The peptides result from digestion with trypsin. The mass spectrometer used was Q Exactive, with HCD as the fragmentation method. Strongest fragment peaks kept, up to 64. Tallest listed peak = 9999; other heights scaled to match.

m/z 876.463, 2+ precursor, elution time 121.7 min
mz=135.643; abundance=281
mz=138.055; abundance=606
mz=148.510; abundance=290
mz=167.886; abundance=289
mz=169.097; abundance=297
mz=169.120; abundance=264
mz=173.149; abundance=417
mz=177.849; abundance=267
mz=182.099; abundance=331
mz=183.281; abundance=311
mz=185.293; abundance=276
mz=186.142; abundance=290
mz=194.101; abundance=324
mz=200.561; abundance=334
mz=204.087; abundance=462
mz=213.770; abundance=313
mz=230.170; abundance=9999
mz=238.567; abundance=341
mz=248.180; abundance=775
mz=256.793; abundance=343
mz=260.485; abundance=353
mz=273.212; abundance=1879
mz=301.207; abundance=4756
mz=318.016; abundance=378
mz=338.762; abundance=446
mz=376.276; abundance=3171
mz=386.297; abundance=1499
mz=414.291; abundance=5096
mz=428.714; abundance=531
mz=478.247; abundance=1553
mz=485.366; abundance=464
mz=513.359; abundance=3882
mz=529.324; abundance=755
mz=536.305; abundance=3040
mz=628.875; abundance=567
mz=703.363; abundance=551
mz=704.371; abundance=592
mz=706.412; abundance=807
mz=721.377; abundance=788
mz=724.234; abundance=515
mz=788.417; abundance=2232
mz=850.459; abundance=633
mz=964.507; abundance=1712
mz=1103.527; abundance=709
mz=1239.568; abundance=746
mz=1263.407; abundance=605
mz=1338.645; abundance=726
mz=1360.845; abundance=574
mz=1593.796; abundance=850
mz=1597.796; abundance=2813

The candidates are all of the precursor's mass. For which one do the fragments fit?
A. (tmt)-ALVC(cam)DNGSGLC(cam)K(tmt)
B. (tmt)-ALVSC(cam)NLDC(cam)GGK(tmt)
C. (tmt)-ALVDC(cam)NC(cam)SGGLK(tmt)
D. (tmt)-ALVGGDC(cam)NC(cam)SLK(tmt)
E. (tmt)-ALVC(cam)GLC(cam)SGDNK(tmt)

(A)
b and y ions that find a matching peak: 12 for A, 6 for B, 9 for C, 7 for D and 6 for E.

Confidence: firm
Peak labels: 230.170: whole tag, 414.291: b2, 301.207: b1, 513.359: b3, 376.276: y1, 536.305: y2, 788.417: b5, 273.212: a1, 964.507: y7, 386.297: a2, 706.412: y4, 1239.568: y9, 1338.645: y10, 1103.527: b9, 850.459: y6, 485.366: a3